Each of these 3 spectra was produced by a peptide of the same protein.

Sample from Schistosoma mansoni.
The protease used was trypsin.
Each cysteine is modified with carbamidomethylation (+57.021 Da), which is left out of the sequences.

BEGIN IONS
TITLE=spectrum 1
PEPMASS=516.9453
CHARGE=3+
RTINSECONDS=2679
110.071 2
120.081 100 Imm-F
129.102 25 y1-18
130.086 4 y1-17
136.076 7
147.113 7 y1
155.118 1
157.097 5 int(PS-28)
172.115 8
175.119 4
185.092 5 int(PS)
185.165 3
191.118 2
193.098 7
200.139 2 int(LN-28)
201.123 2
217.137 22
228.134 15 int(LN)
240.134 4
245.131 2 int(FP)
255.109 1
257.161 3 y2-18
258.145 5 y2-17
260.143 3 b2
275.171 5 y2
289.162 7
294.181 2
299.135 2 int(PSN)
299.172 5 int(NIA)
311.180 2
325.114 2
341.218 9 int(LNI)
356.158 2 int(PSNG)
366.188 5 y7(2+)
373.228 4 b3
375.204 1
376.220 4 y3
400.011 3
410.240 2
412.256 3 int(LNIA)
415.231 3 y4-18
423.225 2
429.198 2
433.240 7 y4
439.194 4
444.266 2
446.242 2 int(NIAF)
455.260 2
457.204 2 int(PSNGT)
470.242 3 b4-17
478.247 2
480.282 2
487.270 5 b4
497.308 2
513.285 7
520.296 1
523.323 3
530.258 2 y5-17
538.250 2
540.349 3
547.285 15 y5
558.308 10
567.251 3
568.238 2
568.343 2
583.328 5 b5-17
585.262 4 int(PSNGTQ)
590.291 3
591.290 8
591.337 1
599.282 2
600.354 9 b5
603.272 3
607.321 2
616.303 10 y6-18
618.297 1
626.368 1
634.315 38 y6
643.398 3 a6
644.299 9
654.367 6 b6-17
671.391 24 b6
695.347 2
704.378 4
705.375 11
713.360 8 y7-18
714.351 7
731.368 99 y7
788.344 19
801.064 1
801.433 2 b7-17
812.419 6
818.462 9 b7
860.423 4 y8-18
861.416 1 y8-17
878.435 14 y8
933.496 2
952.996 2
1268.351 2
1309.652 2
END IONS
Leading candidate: MKLNIAFPSNGTQK
Est. probability: 0.99

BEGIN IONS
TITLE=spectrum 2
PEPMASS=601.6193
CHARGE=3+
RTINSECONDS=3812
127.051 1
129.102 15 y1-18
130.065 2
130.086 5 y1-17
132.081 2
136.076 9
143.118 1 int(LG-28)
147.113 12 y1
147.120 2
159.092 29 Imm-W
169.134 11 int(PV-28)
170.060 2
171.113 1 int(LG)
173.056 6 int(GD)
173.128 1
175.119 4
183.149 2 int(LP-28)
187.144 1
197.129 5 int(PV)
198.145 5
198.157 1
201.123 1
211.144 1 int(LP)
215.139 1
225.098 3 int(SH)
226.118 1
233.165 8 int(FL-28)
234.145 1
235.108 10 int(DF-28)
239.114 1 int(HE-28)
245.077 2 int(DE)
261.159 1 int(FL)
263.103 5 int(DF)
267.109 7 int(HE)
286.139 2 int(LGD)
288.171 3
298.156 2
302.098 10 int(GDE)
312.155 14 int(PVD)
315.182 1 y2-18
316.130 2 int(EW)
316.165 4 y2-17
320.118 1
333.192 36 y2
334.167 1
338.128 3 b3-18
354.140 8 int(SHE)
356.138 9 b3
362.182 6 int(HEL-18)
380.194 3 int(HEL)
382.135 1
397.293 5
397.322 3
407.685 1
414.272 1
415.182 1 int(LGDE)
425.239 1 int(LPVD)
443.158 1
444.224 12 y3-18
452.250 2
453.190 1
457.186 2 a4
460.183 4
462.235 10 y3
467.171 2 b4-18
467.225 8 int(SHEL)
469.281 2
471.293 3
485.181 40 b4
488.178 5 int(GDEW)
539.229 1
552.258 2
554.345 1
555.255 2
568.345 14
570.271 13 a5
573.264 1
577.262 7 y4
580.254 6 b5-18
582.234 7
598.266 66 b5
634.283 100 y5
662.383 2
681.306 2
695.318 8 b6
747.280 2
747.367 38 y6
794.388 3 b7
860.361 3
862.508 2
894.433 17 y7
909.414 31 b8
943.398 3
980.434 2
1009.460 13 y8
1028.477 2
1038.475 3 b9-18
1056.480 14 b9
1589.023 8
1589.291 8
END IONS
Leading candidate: MSHELPVDFLGDEWK
Est. probability: 0.99

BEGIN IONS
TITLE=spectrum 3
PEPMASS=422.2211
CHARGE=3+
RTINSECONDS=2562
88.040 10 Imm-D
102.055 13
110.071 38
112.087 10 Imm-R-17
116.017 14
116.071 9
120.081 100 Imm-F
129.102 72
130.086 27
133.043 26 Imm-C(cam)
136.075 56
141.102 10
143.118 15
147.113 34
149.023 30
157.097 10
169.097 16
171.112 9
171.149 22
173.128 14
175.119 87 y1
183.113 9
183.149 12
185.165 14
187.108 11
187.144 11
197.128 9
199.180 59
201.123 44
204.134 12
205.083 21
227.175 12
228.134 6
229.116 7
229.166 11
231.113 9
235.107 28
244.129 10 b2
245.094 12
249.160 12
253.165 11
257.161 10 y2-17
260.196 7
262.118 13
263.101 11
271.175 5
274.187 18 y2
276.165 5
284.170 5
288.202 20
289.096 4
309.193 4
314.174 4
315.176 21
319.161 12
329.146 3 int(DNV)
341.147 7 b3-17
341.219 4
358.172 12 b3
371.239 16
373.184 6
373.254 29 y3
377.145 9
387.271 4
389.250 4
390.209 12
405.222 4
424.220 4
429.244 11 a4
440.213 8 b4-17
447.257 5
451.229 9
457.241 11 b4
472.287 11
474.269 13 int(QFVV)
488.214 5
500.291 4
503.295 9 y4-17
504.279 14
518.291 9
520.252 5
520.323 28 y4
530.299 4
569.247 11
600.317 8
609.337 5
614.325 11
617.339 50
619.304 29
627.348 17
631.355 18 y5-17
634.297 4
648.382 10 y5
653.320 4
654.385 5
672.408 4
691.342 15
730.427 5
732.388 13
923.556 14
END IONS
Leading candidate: KDNVCQFVVR
Est. probability: 0.99

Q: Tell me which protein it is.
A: 40S ribosomal protein S6 (G4LXT2).

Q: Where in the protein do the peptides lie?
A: MKLNIAFPSNGTQK (1-14), MSHELPVDFLGDEWK (32-46), KDNVCQFVVR (150-159).

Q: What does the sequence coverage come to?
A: Out of 248 residues, 39; that is 16%.